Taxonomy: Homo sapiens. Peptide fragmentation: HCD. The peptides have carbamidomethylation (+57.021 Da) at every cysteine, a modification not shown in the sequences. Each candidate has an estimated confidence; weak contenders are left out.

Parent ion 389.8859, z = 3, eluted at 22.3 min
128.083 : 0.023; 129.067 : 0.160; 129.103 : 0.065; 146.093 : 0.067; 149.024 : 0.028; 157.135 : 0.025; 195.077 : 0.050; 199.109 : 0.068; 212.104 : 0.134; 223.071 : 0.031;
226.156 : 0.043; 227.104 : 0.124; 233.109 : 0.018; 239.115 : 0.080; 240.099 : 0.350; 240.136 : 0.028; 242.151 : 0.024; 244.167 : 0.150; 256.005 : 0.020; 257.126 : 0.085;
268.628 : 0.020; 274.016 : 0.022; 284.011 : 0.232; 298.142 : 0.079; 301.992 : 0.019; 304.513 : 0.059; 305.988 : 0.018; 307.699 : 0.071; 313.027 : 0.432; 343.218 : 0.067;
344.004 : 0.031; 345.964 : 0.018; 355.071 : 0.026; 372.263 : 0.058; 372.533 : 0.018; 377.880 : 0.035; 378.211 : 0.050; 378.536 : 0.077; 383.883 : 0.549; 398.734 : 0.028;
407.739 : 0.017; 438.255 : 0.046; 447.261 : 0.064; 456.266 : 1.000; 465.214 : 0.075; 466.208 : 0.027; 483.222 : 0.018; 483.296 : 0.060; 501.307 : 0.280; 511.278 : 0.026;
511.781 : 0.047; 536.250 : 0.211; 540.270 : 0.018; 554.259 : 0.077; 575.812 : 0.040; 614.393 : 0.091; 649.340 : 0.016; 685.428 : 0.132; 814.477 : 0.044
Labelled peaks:
y2 +PK	244.167
y3 +K	372.263
y4 +E	501.307
y5 +I	614.393
y5(2+)	307.699
y6 +A	685.428
y6(2+)	343.218
y7 +E	814.477
y7(2+)	407.739
y8(2+) +P	456.266
y8(3+)	304.513
b2 +QQ	257.126
b4 +PE	483.222
b5 +A	554.259
y1-18	129.103
y2-18	226.156
y4-18	483.296
y4-18(2+)	242.151
y7-18(2+)	398.734
y8-18(2+)	447.261
y9-17(2+)	511.781
b2-18	239.115
b2-17	240.099
b4-18	465.214
b5-18	536.250
b6-18	649.340
p-18(3+)	383.883
int PE-28	199.109
int PE	227.104
int PEA	298.142
int PEAIE	540.270
Sequence: QQPEAIEKPK (prob. 99%)
Molecular formula: C51H86N14O17 | Mass error: +5.4 ppm | Intensity explained: 70% | From protein: Dual specificity calcium/calmodulin-dependent 3',5'-cyclic nucleotide phosphodiesterase 1C (PDE1C, Q14123) | Location: 357-366